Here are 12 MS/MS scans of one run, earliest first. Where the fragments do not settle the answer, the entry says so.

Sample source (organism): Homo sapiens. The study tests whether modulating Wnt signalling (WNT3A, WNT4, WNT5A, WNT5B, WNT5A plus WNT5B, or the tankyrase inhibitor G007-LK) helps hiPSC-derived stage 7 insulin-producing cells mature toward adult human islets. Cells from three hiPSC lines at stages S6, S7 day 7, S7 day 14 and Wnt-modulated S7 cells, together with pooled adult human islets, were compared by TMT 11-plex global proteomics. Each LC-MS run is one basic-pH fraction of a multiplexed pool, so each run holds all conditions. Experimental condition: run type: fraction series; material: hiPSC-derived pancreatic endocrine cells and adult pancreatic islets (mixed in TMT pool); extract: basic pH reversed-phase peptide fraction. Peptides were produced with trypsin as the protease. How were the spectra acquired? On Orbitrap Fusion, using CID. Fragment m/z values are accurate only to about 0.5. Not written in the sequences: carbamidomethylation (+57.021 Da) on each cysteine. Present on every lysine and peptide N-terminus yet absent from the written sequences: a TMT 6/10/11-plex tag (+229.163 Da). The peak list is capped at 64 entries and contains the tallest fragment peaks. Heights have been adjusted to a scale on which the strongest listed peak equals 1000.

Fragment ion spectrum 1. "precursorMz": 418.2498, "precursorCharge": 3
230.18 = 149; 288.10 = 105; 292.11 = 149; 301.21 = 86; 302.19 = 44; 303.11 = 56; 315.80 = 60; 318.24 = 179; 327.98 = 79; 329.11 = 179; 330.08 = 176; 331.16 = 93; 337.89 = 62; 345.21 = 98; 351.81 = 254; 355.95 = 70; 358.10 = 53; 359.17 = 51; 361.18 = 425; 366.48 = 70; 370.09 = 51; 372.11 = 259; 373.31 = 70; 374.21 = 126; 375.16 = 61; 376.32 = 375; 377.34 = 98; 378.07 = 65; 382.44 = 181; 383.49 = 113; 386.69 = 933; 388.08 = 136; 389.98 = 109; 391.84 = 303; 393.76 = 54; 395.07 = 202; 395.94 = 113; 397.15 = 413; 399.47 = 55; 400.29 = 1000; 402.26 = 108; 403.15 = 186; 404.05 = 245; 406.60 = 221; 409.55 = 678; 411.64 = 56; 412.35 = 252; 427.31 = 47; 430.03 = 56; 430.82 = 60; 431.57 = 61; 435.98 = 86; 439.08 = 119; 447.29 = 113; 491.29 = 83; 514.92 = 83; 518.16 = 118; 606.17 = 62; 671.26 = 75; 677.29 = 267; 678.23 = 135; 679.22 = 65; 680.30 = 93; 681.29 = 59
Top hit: MSQTSLK 0.50; or TGMSTVAK 0.05
Precursor neutral mass: 1251.728 Da
Marked peaks (best match):
ion	m/z
b1	361.18
y1	376.32
y1+i	377.34
y5^2	403.15
p-H2O^3	412.35
b4 or y4	677.29

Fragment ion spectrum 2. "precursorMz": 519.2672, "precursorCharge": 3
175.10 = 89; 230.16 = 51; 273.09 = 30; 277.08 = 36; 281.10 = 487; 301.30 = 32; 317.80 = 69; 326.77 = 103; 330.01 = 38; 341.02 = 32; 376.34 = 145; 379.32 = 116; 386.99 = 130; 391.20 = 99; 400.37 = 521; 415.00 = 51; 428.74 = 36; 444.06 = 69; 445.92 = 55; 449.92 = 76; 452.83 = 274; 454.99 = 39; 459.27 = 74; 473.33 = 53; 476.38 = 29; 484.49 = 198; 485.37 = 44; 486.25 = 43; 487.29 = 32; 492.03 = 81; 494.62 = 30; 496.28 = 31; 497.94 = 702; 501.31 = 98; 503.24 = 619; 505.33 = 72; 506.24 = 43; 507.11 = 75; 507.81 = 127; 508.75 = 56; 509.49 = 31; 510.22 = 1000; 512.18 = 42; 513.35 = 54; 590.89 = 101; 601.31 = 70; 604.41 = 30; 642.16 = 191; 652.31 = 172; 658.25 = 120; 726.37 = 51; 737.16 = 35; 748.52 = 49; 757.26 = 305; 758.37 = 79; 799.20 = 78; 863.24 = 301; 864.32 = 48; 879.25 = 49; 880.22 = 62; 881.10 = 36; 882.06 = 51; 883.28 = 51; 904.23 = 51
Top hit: AQNDVM[Oxidation]EM[Oxidation]K 0.98
Precursor neutral mass: 1554.780 Da
Residues whose order the peaks leave open: A1-D4, E7-M8
Marked peaks:
ion	m/z
a1	273.09
y3^2	326.77
y1	376.34
b5^2	379.32
y4-H2O^2	391.20
y4^2	400.37
b6^2	452.83
b8^2	590.89
y3	652.31
b4	658.25
b5	757.26
b5+i	758.37
y4	799.20
b6	904.23

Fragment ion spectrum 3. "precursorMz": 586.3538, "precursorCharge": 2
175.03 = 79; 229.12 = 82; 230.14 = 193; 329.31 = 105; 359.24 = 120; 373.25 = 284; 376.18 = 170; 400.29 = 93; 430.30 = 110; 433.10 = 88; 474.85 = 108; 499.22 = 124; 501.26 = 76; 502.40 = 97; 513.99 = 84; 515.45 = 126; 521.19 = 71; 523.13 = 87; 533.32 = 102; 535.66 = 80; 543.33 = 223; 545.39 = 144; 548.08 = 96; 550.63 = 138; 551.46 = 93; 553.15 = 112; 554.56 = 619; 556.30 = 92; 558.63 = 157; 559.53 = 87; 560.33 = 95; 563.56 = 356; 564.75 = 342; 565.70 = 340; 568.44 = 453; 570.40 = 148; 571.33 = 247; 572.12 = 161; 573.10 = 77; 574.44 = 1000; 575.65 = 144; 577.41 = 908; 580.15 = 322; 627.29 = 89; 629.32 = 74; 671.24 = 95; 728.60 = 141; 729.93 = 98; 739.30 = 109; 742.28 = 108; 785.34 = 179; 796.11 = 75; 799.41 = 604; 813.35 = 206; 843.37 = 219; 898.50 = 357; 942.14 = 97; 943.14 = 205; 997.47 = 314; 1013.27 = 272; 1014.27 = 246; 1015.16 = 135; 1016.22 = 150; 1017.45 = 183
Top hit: EAIQGGIVR 0.95
Precursor neutral mass: 1170.693 Da
Residues whose order the peaks leave open: none
Marked peaks:
ion	m/z
y1	175.03
b1	359.24
b2	430.30
y5	501.26
a3	515.45
b3	543.33
p-H2O^2	577.41
y6	629.32
b4	671.24
y7	742.28
b6	785.34
y8	813.35
b7	898.50
b8	997.47

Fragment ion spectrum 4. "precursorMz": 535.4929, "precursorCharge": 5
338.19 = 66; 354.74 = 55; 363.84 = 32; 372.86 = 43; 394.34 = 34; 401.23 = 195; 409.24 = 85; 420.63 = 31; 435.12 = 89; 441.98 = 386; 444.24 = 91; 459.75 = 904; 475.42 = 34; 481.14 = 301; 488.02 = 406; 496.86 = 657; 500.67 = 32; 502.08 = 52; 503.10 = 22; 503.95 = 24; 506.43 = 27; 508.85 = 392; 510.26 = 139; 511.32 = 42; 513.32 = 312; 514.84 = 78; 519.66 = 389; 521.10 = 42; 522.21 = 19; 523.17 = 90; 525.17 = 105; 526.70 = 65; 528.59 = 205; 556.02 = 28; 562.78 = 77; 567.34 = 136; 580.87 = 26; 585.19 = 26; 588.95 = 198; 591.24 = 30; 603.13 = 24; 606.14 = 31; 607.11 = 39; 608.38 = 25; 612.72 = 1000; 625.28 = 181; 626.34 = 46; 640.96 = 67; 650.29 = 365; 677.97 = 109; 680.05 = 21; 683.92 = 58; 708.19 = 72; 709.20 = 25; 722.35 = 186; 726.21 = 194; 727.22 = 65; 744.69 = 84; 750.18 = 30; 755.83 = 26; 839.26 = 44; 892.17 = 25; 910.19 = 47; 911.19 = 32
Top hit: KRHEM[Oxidation]PPHIYAITDTAYR 0.80
Precursor neutral mass: 2672.428 Da
Marked peaks:
ion	m/z
y2	338.19
y3	409.24
y11^3	441.98
y4	510.26
y4+i	511.32
b10^3	588.95
b11^3	612.72
y5	625.28
y5+i	626.34
b12^3	650.29
b14^3	722.35
y6	726.21
y6+i	727.22
b8^2	744.69

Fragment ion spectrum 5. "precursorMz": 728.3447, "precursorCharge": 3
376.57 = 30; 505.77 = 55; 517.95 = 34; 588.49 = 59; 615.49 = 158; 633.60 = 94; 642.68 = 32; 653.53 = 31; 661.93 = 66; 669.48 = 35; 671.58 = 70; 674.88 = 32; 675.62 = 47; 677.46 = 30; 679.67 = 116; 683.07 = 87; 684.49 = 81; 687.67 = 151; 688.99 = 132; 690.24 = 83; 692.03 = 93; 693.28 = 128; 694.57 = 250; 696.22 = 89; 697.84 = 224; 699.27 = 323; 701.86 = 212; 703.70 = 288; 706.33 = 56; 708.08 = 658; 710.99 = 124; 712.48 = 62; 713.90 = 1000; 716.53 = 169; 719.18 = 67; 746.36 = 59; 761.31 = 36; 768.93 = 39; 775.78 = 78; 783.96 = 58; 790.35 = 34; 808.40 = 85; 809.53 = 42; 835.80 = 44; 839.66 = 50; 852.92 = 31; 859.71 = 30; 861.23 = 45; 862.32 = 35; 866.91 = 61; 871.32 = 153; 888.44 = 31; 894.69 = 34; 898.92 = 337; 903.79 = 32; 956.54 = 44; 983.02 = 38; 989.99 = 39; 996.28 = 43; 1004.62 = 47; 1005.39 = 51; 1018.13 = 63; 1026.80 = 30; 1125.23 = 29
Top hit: unknown
Precursor neutral mass: 2182.012 Da

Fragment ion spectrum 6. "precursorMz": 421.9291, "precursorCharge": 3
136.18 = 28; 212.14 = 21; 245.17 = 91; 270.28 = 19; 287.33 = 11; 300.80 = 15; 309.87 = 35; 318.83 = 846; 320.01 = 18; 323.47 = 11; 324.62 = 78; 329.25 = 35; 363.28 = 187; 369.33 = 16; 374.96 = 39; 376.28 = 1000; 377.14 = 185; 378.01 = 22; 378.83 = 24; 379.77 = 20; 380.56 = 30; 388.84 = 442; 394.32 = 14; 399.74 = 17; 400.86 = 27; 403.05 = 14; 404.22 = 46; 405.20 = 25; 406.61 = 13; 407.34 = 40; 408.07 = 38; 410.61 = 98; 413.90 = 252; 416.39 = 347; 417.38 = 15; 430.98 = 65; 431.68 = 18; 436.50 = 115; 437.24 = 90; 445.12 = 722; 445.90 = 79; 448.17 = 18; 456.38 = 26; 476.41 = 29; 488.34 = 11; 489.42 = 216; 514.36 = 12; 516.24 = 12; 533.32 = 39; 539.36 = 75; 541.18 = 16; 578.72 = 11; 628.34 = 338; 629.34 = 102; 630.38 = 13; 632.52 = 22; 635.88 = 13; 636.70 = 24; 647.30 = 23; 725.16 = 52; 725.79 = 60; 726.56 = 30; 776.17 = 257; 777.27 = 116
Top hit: no reliable match
Precursor neutral mass: 1262.765 Da

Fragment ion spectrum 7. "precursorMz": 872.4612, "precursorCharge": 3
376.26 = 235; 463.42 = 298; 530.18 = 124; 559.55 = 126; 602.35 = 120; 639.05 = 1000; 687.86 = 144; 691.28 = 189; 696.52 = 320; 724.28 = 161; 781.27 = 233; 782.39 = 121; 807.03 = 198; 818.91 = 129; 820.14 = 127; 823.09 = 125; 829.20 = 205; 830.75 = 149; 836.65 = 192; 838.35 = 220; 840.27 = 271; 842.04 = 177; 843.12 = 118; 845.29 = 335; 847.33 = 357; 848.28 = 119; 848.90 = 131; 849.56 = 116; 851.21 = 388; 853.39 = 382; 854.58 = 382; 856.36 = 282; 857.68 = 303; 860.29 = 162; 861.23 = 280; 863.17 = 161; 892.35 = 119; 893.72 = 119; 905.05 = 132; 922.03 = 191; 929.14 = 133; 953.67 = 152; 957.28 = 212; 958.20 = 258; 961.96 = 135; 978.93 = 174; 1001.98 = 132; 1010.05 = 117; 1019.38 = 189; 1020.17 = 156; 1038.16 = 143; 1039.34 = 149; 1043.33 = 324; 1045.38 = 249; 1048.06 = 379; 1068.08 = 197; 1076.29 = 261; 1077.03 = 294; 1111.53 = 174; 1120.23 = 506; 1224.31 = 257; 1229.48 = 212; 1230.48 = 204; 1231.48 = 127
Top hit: VLCFDSTTAPVANTQGPNHK 0.35
Precursor neutral mass: 2614.362 Da
Marked peaks:
ion	m/z
y1	376.26
b3	602.35
y11^2	696.52
y4	724.28
y5	781.27
y6-NH3	892.35
b19^2	1120.23
b9	1224.31

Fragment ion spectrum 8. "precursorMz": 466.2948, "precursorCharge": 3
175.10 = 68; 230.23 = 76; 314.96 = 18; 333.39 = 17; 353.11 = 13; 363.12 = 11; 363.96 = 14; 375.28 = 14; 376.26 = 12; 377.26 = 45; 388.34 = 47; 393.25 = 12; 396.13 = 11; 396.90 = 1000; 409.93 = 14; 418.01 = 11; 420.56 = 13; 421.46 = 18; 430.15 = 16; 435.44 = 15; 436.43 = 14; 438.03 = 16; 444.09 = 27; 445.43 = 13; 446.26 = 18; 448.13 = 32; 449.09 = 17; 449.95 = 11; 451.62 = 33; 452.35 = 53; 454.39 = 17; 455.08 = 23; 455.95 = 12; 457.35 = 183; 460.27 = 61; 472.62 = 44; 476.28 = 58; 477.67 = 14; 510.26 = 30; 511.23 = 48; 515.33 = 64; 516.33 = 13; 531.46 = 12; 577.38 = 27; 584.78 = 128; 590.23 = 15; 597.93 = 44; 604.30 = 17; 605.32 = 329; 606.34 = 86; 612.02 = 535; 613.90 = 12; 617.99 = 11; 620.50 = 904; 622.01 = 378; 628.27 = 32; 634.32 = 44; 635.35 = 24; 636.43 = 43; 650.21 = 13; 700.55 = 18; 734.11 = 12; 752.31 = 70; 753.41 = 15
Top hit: FVEFLKR 0.35
Precursor neutral mass: 1395.863 Da
Marked peaks:
ion	m/z
y1	175.10
b1	377.26
y4^2	396.90
b2	476.28
y2-NH3	515.33
y2-NH3+i	516.33
a3	577.38
b3	605.32
b3+i	606.34
b6^2	612.02
b4	752.31
b4+i	753.41

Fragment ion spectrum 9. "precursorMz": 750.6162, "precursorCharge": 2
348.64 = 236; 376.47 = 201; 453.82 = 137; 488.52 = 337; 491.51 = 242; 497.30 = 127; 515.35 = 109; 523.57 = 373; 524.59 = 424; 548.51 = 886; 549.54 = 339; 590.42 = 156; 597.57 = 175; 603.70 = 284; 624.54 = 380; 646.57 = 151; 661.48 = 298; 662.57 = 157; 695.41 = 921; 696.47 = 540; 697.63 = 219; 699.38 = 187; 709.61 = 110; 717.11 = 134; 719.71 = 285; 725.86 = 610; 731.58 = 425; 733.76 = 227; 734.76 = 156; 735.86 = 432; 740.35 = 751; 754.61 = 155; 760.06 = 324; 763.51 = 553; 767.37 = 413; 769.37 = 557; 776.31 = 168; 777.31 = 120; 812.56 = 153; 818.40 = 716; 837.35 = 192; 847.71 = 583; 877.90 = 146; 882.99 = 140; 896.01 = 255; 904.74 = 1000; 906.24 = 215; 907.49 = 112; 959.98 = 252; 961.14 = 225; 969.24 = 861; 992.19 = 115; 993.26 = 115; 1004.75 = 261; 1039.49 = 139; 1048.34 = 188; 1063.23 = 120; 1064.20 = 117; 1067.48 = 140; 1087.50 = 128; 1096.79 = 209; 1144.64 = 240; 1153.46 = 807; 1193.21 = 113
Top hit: unknown
Precursor neutral mass: 1499.218 Da

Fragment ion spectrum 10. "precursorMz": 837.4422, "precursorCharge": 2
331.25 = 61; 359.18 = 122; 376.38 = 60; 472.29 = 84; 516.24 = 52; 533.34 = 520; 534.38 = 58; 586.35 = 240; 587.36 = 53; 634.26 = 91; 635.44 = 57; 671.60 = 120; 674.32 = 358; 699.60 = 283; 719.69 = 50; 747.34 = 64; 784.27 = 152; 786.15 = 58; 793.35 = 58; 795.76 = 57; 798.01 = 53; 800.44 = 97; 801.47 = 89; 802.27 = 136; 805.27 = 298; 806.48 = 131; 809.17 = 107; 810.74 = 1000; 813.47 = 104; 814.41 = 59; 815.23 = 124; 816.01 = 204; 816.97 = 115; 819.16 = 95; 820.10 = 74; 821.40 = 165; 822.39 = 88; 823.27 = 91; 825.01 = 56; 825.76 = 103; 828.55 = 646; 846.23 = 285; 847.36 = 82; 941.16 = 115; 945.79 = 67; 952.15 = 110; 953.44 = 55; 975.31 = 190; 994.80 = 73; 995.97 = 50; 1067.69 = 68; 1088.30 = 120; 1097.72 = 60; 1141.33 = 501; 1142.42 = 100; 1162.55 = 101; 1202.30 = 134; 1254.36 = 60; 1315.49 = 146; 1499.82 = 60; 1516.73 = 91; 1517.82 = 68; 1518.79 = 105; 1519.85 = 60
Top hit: ELNIEPTDLMNR 0.99
Precursor neutral mass: 1672.870 Da
Residues whose order the peaks leave open: P6-D8, M10-N11
Marked peaks:
ion	m/z
a1	331.25
b1	359.18
b2	472.29
y4-NH3	516.24
y4	533.34
y4+i	534.38
b3	586.35
b3+i	587.36
a5	800.44
p-H2O^2	828.55
y7	846.23
y7+i	847.36
y8	975.31
y9	1088.30
b8	1141.33
b8+i	1142.42
y10	1202.30
b9	1254.36
y11	1315.49
b11	1499.82

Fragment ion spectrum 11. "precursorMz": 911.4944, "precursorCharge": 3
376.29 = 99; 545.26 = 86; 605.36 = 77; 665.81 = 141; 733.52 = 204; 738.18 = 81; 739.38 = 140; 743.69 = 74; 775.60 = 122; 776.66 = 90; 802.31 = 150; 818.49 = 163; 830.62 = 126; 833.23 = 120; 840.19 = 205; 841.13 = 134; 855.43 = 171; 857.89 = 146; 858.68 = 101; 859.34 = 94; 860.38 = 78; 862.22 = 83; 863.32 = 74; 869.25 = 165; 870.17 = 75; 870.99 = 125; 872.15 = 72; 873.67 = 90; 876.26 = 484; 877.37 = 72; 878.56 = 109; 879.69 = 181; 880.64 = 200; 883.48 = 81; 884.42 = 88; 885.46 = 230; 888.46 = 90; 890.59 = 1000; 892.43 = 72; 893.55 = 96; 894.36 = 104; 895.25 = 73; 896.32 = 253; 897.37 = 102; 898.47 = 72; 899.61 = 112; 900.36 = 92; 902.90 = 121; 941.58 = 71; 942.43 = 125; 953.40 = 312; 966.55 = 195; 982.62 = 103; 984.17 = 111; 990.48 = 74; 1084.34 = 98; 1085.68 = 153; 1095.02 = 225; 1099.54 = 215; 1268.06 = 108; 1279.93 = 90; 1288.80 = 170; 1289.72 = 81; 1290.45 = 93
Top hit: unassigned
Precursor neutral mass: 2731.461 Da

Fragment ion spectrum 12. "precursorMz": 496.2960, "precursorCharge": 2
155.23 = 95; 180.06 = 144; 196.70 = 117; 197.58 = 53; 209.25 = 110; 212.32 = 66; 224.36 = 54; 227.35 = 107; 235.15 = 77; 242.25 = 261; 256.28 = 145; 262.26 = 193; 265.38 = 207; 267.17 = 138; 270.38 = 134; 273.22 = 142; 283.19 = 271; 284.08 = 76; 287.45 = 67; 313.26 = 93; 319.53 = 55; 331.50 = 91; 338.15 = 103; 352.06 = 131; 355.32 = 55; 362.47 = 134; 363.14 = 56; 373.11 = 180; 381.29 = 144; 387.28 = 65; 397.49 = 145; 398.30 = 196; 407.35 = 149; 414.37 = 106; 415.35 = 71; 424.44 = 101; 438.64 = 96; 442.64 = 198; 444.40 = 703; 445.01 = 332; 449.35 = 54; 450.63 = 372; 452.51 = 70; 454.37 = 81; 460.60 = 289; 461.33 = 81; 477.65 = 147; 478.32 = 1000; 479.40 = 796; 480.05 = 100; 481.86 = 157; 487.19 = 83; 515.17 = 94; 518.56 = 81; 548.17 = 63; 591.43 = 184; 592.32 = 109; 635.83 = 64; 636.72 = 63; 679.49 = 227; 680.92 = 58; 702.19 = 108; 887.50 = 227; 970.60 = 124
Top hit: no reliable match
Precursor neutral mass: 990.577 Da